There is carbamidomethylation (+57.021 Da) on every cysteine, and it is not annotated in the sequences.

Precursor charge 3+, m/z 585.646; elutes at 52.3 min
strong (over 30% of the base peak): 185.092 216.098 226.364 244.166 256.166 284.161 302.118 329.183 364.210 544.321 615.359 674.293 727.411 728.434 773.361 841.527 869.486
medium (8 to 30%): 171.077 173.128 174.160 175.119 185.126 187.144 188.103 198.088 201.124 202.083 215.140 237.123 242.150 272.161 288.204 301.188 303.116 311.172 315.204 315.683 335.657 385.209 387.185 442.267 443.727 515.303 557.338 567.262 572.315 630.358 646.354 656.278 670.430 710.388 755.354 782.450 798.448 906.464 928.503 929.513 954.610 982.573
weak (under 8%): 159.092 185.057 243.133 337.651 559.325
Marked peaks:
175.119: y1
256.166: internal LAA
272.161: internal ALS
303.116: b3
315.683: y6(2+)
364.210: y7(2+)
630.358: y6
656.278: b8-H2O
674.293: b8
710.388: y7-NH3
727.411: y7
755.354: b9-H2O
773.361: b9
798.448: y8
869.486: y9
982.573: y10
Best hit: CAATAAAGVLAAPPALSSR
Conf.: highly likely, 90%
Explained intensity: 30% | Source protein: Isoform 4 of Endosomal transmembrane epsin interactor 1 (ENTREP1, Q15884-4) | Taxon: Homo sapiens | Precursor neutral mass: 1753.916 Da | Order not fixed by the main ion series: C1-A3, T4-G8, P14-S18

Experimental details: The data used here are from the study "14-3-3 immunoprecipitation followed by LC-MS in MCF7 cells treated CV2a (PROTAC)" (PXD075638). Sample organism: Homo sapiens. Protein digestion was performed with trypsin. Spectra from Orbitrap Exploris 480, fragmentation method HCD.